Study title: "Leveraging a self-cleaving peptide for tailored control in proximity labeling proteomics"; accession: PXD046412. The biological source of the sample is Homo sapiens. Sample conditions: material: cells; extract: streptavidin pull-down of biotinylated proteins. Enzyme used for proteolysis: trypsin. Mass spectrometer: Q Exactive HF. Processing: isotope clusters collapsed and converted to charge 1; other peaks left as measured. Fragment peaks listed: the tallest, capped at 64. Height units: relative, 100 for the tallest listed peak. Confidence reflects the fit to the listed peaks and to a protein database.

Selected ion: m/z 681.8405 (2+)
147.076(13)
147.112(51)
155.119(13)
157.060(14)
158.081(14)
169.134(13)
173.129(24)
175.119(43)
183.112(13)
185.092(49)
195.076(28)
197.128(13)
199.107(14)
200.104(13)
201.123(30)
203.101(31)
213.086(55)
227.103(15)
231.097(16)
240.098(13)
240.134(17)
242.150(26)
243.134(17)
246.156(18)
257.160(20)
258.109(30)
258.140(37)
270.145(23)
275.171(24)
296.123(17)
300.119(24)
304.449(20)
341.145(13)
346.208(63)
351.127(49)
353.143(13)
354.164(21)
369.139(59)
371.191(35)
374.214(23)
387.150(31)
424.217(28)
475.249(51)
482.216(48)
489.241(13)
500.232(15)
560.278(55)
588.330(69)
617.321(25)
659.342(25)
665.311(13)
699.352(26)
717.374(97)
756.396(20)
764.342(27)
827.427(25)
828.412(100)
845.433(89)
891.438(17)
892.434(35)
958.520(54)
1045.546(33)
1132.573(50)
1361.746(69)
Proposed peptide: ETSSLQELEAQK
Assignment confidence: secure, 99%
Chemical formula: C56H95N15O24
Monoisotopic mass: 1361.6674 Da
Precursor mass error: -0.7 ppm
Intensity explained: 57%
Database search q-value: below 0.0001
Ion assignments: 147.112 (y1) | 173.129 (internal SL-CO) | 183.112 (internal SL-H2O) | 200.104 (internal AQ) | 201.123 (internal SL) | 203.101 (a2) | 213.086 (b2-H2O) | 231.097 (b2) | 240.098 (internal QE-H2O) | 242.150 (internal LQ) | 243.134 (internal EL) | 257.160 (y2-H2O) | 258.109 (internal QE) | 258.140 (y2-NH3) | 275.171 (y2) | 300.119 (b3-H2O) | 346.208 (y3) | 371.191 (internal LQE) | 387.150 (b4-H2O) | 475.249 (y4) | 500.232 (b5-H2O) | 588.330 (y5) | 617.321 (y11 2+) | 717.374 (y6) | 827.427 (y7-H2O) | 828.412 (y7-NH3) | 845.433 (y7) | 958.520 (y8) | 1045.546 (y9) | 1132.573 (y10)